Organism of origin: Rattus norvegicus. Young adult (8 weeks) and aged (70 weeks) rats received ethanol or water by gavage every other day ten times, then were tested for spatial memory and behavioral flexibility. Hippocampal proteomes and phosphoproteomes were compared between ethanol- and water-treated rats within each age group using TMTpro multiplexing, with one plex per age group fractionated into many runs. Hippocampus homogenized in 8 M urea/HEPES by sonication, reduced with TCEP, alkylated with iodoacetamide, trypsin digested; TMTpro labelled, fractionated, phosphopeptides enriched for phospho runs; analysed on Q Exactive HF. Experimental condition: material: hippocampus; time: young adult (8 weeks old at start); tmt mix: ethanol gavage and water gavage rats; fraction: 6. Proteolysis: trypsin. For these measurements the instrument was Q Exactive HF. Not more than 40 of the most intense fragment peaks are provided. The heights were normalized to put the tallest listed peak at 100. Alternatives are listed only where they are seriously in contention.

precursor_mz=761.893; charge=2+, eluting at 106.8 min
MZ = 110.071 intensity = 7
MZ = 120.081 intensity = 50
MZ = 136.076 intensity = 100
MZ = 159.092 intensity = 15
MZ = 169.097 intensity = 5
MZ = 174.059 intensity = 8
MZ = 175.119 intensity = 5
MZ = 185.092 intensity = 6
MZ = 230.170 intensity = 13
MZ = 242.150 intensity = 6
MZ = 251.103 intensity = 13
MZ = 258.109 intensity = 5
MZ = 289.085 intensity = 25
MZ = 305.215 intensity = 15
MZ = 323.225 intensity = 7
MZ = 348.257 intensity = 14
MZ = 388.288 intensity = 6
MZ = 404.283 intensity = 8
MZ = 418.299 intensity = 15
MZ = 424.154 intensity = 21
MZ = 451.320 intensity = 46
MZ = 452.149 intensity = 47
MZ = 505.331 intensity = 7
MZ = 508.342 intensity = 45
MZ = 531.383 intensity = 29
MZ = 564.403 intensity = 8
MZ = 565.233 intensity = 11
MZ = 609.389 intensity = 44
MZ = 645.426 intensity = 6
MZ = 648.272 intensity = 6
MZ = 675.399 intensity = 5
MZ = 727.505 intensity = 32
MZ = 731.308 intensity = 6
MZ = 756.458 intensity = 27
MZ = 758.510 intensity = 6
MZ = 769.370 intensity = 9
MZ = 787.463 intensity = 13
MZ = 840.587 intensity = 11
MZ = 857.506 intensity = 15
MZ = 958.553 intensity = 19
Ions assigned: 451.320 y1 +K[TMTpro]; 508.342 y2 +G; 609.389 y3 +T; 756.458 y4 +F; 857.506 y5 +T; 958.553 y6 +T; 174.059 b1 +[Acetyl]-M; 289.085 b2 +D; 452.149 b3 +Y; 565.233 b4 +L; 648.272 b5-H2O; 424.154 a3; 120.081 imm(F); 136.076 imm(Y); 305.215 intact tag
Call: [Acetyl]-MDYLTTFTGK[TMTpro] [99%]
Species: Rattus norvegicus
Observed mass: 1521.771 Da
Order not shown by the fragments: none